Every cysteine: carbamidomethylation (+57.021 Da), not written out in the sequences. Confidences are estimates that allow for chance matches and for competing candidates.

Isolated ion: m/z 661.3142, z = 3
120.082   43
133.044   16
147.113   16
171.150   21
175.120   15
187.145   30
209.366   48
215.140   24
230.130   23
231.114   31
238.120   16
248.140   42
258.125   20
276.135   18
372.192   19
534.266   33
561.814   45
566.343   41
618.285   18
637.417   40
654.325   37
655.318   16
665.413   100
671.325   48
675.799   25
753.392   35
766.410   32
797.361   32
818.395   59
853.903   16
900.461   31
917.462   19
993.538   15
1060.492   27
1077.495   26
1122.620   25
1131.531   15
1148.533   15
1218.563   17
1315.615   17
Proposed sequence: QFLGSVDSACVFHNASSR, almost certain
Molecular formula: C84H128N26O28S | Calculated monoisotopic mass: 1980.9112 Da | Explained intensity: 40% | Bond coverage: 11 of 17 | Taxon: Drosophila melanogaster | Observed mass: 1980.921 Da
Ions assigned: imm(F) at 120.08, imm(C(cam)) at 133.04, y1 at 175.12, a2 at 248.14, b2-H2O at 258.13, b2 at 276.14, b3-NH3 at 372.19, y5 at 534.27, y11++ at 618.29, y6 at 671.33, y12++ at 675.80, y15++ at 797.36, y7 at 818.40, y16++ at 853.90, y8 at 917.46, y9 at 1077.50, y10 at 1148.53

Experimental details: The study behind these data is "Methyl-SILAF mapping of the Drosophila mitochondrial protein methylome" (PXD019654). The origin of the sample is Drosophila melanogaster. Digestion was done with trypsin. Precursors were fragmented using HCD.